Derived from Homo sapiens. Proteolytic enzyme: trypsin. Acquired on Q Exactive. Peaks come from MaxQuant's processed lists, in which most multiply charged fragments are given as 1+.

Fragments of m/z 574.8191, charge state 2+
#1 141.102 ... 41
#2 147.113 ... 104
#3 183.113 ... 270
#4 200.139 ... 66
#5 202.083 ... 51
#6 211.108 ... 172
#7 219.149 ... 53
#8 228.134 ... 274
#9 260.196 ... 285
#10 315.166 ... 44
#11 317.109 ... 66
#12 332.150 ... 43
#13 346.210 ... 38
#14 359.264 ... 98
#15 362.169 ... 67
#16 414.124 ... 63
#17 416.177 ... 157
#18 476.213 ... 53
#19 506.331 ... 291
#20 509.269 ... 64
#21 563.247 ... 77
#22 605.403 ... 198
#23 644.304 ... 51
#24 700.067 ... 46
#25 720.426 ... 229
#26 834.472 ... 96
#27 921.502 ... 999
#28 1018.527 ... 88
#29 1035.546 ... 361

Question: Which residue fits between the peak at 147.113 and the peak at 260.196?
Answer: Here the gap is 113.083, a match for leucine or isoleucine (L/I) with its residue mass of 113.084.

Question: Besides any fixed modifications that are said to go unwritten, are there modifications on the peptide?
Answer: No, none to report.

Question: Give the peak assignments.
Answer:
147.113  y1 +K
260.196  y2 +L
359.264  y3 +V
506.331  y4 +F
605.403  y5 +V
720.426  y6 +D
834.472  y7 +N
921.502  y8 +S
1035.546  y9 +N
228.134  b2 +LN
315.166  b3 +S
1018.527  y9-17
509.269  y9-18^2+
211.108  b2-17
200.139  a2
202.083  internal NS
317.109  internal SND
346.210  internal VFV
362.169  internal DVF
416.177  internal SNDV
476.213  internal NDVF

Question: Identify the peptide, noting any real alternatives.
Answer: LNSNDVFVLK
Estimated confidence: 0.99

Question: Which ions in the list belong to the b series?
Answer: b2 and b3.

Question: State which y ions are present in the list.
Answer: y1, y2, y3, y4, y5, y6, y7, y8 and y9.